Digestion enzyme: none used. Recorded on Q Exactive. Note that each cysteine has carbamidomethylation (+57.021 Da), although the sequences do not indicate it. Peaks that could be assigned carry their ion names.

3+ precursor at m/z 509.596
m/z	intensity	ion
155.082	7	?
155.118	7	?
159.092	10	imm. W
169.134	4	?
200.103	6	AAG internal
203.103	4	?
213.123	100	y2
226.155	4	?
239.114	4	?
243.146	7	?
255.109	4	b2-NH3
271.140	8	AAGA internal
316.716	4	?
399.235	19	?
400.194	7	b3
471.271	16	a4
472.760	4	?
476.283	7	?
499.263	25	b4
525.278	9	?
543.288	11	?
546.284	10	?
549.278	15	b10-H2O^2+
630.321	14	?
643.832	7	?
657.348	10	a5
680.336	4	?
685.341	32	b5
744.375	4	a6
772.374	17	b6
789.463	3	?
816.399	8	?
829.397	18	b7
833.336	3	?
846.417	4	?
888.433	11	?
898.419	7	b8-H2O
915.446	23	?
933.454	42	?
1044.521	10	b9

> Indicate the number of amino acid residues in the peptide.
Length: 15 residues.

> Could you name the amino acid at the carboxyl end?
The residue is proline (P).

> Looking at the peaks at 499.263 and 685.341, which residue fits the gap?
The difference is 186.078, which corresponds to tryptophan (W), residue mass 186.079.

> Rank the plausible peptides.
DRQVWSGSKAAGAPP
Conf.: 99%
Also possible: none found

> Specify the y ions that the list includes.
y2.

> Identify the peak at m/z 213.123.
m/z 213.123 is due to y2, that is, the last 2 residues (PP), charge 1+.

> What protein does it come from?
Protein OS-9 (Os9, Q8K2C7, Mus musculus), residues 280 to 294.